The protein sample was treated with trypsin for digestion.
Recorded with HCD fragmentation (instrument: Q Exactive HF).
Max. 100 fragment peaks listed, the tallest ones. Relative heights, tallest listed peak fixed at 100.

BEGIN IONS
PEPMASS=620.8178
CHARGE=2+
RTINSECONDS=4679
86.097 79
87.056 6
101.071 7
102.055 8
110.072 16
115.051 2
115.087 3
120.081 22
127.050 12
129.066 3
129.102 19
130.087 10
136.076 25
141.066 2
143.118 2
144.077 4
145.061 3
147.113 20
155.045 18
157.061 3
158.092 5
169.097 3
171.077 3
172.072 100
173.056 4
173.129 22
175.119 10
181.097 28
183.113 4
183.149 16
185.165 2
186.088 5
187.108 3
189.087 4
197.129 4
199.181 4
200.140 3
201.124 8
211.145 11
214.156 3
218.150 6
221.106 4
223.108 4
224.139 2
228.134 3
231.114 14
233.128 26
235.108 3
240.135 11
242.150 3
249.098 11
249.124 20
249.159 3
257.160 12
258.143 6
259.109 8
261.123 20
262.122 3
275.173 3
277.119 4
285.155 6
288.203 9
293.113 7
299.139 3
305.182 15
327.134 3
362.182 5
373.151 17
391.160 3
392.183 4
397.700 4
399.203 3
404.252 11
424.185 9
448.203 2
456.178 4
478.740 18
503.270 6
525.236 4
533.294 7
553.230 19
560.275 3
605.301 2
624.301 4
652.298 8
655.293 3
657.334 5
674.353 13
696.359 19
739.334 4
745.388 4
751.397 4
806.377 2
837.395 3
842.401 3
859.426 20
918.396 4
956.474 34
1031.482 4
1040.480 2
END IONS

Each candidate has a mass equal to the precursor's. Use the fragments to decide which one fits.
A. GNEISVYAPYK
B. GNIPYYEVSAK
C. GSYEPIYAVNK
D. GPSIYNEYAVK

Candidate B.

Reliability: high, 99%
Peak annotations:
- y1, 147.113
- y2, 218.150
- y3, 305.182
- y4, 404.252
- y5, 533.294
- y6, 696.359
- y7, 859.426
- y8, 956.474
- y8^2, 478.740
- b2, 172.072
- b3, 285.155
- y1-H2O, 129.102
- y1-NH3, 130.087
- y2-H2O, 200.140
- y2-NH3, 201.124
- y5-H2O^2, 258.143
- y7-NH3, 842.401
- b2-NH3, 155.045
- a2, 144.077
- a3, 257.160
- internal-VS-H2O, 169.097
- internal-IP-CO, 183.149
- internal-VS, 187.108
- internal-IP, 211.145
- internal-NI, 228.134
- internal-PY-CO, 233.128
- internal-PY, 261.123
- internal-YE, 293.113
- internal-YY-CO, 299.139
- internal-YY, 327.134
- internal-YEV, 392.183
- internal-PYY, 424.185
- internal-YYE, 456.178
- internal-PYYE, 553.230
- internal-PYYEV, 652.298
- internal-PYYEVS, 739.334
- imm. L/I, 86.097
- imm. N, 87.056
- imm. E, 102.055
- imm. Y, 136.076